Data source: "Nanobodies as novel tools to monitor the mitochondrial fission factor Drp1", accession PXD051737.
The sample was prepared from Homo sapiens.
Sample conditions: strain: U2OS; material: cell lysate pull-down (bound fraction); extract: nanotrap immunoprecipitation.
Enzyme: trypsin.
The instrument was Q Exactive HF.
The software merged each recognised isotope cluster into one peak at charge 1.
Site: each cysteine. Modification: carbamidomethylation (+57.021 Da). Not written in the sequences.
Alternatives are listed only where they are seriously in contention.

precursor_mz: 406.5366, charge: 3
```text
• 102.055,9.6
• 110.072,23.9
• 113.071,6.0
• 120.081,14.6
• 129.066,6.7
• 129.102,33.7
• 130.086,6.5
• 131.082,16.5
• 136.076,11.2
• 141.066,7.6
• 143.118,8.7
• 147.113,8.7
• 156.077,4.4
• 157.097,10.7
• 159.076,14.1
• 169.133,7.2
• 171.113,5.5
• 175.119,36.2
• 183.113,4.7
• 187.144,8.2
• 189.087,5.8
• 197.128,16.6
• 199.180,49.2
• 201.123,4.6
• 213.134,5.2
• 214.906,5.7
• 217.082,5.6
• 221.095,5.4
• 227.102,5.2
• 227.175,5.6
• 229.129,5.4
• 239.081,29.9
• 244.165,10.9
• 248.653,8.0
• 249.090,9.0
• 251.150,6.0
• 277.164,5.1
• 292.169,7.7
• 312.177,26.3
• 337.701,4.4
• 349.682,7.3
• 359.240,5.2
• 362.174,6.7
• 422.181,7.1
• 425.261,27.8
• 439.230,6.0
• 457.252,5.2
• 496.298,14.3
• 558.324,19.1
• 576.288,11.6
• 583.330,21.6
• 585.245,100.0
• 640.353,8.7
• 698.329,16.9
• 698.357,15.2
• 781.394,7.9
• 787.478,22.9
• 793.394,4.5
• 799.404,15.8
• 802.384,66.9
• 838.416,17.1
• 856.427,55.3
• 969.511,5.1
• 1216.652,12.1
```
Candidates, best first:
#1 M(ox)TIGTDSALHR	99%
PTMs: oxidation on M1
Error: +0.8 ppm
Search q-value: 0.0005
Cleavage: one end was not made by the enzyme
Ion assignments: {"imm H": 110.07, "y1": 175.12, "y3++": 213.13, "a2": 221.10, "y4++": 248.65, "b2": 249.09, "y5++": 292.17, "y2": 312.18, "y6++": 349.68, "b3": 362.17, "y3": 425.26, "y4": 496.30, "y5": 583.33, "y6": 698.36, "y7-H2O": 781.39, "y7": 799.40, "y8-H2O": 838.42, "y8": 856.43, "y9": 969.51}